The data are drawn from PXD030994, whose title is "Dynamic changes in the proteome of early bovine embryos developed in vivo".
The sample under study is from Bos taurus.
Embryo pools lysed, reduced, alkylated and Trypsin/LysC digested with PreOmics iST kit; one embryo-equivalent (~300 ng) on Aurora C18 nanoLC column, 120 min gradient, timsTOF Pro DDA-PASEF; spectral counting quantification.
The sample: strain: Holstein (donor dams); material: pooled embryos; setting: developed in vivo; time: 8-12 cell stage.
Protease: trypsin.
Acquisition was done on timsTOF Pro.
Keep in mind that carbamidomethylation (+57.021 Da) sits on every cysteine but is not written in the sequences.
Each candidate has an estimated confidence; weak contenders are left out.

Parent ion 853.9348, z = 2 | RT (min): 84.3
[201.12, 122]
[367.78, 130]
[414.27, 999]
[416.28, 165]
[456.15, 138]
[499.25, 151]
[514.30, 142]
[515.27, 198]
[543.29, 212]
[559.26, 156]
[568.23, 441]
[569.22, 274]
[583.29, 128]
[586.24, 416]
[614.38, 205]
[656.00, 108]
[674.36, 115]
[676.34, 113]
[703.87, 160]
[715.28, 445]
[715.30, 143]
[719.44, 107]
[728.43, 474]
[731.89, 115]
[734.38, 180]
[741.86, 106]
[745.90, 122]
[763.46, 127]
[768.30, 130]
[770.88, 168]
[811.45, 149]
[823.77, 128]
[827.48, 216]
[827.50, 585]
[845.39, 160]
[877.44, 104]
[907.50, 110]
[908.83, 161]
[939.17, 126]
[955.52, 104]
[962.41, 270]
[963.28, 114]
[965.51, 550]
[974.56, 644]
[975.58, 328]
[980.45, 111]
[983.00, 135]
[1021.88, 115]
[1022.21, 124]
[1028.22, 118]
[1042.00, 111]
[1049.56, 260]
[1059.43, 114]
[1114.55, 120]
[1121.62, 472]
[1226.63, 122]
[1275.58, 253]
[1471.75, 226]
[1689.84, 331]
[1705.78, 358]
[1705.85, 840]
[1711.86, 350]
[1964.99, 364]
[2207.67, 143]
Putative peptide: ENDNLFFVNSIPLGK (good)
Mods: none; Calculated mass: 1705.8675 Da; Bonds covered: 6 of 14; Source protein: DnaJ homolog subfamily B member 13 (DNAJB13, Q3SZW9); Taxon: Bos taurus; Stretches of unproven order: E1-L5, S10-I11, P12-K15
Fragment assignments:
- 414.27: y4
- 614.38: y6 +SI
- 728.43: y7 +N
- 827.50: y8 +V
- 974.56: y9 +F
- 1121.62: y10 +F
- 586.24: b5
- 568.23: b5-H2O
- 569.22: b5-NH3
- 715.30: b6-H2O
- 962.41: b8-NH3
- 1275.58: b11-H2O